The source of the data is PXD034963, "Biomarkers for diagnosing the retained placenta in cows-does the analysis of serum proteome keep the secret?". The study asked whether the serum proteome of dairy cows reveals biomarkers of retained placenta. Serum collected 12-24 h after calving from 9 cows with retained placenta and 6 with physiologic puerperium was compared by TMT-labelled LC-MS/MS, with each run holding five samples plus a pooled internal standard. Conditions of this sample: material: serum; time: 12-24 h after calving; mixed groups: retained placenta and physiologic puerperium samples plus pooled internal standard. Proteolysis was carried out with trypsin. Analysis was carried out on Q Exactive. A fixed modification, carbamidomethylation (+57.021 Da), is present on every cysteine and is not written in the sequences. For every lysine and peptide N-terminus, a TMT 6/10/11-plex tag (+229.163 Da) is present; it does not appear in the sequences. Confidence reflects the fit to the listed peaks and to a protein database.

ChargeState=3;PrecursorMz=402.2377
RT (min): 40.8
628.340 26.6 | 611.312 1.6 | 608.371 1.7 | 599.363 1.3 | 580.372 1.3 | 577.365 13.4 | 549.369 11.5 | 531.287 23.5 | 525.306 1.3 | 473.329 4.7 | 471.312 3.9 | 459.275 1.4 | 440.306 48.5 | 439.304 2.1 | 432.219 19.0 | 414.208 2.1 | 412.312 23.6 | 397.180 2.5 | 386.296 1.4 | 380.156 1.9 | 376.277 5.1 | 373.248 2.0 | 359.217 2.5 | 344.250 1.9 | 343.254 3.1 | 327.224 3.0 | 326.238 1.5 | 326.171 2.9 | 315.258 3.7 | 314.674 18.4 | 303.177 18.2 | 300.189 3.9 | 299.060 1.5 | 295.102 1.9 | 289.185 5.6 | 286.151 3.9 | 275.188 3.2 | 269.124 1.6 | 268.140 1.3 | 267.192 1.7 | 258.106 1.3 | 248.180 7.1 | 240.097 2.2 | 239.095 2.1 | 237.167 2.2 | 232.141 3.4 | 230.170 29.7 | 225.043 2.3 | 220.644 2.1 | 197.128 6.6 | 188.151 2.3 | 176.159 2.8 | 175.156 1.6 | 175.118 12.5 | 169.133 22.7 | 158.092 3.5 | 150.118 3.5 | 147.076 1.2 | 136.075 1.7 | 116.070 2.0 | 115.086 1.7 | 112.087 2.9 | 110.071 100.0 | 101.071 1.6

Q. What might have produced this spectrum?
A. PLHPVEQR, 0.99

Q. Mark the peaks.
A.
mz,ion
101.071,Q immonium
110.071,H immonium
112.087,R-NH3 immonium
158.092,y1-NH3
169.133,internal PV-CO
175.118,y1
197.128,internal PV
230.170,tag ion
240.097,internal EQ-H2O
258.106,internal EQ
286.151,y2-NH3
289.185,b3²⁺
303.177,y2
314.674,y5²⁺
326.171,internal PVE
327.224,b1
412.312,a2
414.208,y3-H2O
432.219,y3
440.306,b2
531.287,y4
549.369,a3
577.365,b3
611.312,y5-NH3
628.340,y5

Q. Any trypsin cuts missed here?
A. No, none.

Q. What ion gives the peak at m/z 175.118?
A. Ion y1 is the peak at m/z 175.118: the last residue (R), charge 1+.